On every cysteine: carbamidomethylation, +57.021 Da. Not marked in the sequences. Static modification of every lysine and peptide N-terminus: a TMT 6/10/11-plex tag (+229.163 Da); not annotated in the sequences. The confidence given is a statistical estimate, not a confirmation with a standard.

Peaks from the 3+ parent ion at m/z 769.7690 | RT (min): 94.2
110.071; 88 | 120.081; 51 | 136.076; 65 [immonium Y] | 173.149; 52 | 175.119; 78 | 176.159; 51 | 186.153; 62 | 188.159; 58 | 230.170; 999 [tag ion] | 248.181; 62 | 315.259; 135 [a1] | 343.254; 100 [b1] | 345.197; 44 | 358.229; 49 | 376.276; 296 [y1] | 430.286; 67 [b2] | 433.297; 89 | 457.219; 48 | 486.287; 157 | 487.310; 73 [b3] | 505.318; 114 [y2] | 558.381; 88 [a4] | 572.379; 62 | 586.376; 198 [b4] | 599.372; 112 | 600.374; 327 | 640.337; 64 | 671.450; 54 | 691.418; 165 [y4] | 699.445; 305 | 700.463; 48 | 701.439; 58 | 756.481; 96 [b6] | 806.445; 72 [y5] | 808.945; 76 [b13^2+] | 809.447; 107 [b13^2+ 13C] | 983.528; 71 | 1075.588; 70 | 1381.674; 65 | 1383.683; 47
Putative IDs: {"ISGVIGPYRETVDSVEK": 0.99}
Mods: only the fixed ones
Monoisotopic mass: 2306.2888 Da
Intensity explained: 55%
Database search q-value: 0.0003
Taxon: Mus musculus
Measured neutral mass: 2306.285 Da
Order taken from the database: I5-G6, P7-V12, S14-V15

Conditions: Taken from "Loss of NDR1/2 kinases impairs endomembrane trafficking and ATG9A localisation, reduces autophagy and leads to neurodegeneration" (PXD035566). In terms of species, the sample is from Mus musculus. The sample: strain: C57BL/6J background; material: hippocampus; time: postnatal day 20; extract: total proteome (phospho-enrichment flow-through), high-pH reversed-phase fraction; tmt mix: 5 control and 5 Ndr1/2 double knockout hippocampi; fraction: high-pH fraction 4. Proteins were cut into peptides with trypsin. Recorded with HCD fragmentation (instrument: Orbitrap Eclipse).